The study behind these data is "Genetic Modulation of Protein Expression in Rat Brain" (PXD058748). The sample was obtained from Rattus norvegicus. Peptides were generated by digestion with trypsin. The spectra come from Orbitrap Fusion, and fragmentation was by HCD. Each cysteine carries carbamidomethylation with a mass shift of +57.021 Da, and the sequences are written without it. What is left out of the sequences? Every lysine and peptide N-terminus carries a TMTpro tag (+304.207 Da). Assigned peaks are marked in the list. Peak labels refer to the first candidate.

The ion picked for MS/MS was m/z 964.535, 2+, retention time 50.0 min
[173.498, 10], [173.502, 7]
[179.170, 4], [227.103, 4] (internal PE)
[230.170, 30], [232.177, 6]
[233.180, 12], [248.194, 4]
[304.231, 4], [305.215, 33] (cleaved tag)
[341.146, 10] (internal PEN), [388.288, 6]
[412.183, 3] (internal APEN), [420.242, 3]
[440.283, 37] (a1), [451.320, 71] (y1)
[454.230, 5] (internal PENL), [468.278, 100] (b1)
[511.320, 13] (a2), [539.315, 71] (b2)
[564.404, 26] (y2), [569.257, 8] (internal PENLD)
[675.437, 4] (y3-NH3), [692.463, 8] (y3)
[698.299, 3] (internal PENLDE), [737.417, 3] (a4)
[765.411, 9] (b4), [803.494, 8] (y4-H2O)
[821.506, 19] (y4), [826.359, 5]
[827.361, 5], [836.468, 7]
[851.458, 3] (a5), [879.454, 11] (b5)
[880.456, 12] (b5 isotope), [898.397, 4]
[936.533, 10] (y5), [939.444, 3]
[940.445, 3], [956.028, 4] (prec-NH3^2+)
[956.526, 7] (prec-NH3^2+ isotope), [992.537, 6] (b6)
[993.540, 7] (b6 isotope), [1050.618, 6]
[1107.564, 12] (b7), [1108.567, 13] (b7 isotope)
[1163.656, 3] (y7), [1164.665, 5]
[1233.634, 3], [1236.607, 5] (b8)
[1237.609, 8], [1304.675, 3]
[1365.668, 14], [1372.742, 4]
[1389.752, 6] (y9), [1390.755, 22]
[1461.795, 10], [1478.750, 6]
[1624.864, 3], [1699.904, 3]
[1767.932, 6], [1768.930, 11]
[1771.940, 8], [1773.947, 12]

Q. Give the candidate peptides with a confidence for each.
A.
1. YAPENLDEQIK - 0.99

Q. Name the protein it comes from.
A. Complex I assembly factor ACAD9, mitochondrial (Acad9, B1WC61), residues 593 to 603; number of other genes with the same peptide: 1.

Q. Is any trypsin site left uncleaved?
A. No missed sites.

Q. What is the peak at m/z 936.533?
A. m/z 936.533 represents y5, namely the last 5 residues (DEQIK), charge 1+.